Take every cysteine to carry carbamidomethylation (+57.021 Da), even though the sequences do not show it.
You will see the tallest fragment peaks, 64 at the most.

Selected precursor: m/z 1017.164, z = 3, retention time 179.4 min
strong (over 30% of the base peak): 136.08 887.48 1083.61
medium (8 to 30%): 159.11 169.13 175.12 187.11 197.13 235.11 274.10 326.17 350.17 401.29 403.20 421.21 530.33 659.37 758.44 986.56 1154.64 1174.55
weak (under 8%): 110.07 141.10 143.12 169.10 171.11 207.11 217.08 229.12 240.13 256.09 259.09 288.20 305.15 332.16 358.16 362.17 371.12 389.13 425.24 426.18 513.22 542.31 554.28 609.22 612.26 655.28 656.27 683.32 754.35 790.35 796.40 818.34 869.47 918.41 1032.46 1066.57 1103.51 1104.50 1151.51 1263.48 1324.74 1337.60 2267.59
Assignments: y1+ 175.12 | y2+ 288.20 | y3+ 401.29 | y4+ 530.33 | y5+ 659.37 | y6+ 758.44 | y7+ 887.48 | y8+ 986.56 | y9+ 1083.61 | y9++ 542.31 | y10+ 1154.64 | y12+ 1324.74 | b2+ 187.11 | b3+ 350.17 | b4+ 421.21 | b10+ 1032.46 | b11+ 1103.51 | b12+ 1174.55 | b13+ 1337.60 | y7-H2O+ 869.47 | y9-NH3+ 1066.57 | b2-H2O+ 169.10 | b3-H2O+ 332.16 | b4-H2O+ 403.20 | a2+ 159.11 | internal-AV-CO 143.12 | internal-PV-CO 169.13 | internal-AV 171.11 | internal-PV 197.13 | internal-YA-CO 207.11 | internal-TD 217.08 | internal-VE 229.12 | internal-YA 235.11 | internal-N(deam)GT-H2O 256.09 | internal-EE 259.09 | internal-N(deam)GT 274.10 | internal-PVE 326.17 | internal-EVE 358.16 | internal-N(deam)GTD 389.13 | internal-PVEV 425.24 | internal-SSNH 426.18 | internal-PVEVE 554.28 | immonium H 110.07 | immonium Y 136.08
Plausible peptides:
1) SVYAVSSNHSAAYN(deam)GTDGLAPVEVEELLR (95%)
Theoretical neutral mass: 3048.4676 Da | Share of listed intensity explained: 91% | Bond coverage: 18 of 28 | Source protein: Palmdelphin (PALMD, Q9NP74) | Residues the ladder does not order: S1-V2, V5-S10, N14-D17, G18-L19

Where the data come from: Material from Homo sapiens was analysed. The sample: strain: primary human umbilical vein endothelial cells (HUVEC); material: cells; extract: nuclear protein fraction; treatment: untreated control; method: Q Exactive, data-dependent label-free. Peptides were generated by digestion with trypsin. Fragmented by HCD.